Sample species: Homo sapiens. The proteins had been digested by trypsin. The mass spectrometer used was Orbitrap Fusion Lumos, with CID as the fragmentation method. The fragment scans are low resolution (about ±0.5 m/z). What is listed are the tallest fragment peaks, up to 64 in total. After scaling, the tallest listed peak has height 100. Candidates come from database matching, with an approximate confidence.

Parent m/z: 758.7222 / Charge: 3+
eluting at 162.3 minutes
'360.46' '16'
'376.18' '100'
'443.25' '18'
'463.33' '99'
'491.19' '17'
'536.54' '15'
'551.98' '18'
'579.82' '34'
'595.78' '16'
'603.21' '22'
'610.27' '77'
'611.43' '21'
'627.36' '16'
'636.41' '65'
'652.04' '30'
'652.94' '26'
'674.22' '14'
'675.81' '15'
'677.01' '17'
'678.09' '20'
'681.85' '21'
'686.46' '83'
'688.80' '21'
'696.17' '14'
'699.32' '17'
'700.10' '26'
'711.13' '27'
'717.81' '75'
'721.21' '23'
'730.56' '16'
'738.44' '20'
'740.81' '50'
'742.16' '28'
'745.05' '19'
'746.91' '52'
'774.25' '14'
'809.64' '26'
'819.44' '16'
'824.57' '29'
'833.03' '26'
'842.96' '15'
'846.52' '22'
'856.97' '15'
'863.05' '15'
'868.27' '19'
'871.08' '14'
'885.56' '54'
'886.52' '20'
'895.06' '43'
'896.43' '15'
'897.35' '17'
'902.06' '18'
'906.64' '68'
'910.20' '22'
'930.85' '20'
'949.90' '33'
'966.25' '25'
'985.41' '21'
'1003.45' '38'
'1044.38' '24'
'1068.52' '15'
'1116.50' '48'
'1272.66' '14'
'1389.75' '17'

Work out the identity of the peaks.
m/z 376.18: y1+
m/z 463.33: y2+
m/z 610.27: y3+
m/z 738.44: y4+
m/z 885.56: y5+
m/z 443.25: y5++
m/z 536.54: y7++
m/z 579.82: y8++
m/z 636.41: y9++
m/z 966.25: y15++
m/z 491.19: b4+
m/z 1003.45: b9+
m/z 1116.50: b10+
m/z 1389.75: b13+
m/z 833.03: b15++
m/z 906.64: b16++
m/z 949.90: b17++
m/z 627.36: y9-H2O++
m/z 985.41: b9-H2O+
m/z 686.46: b13-H2O++
m/z 611.43: y3+ isotope
m/z 886.52: y5+ isotope

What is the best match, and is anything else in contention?
DEVM(+15.99)GDNLLLSSVFQFSK(+229.16), probability 99%

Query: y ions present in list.
y1, y2, y3, y4, y5, y7, y8, y9 and y15.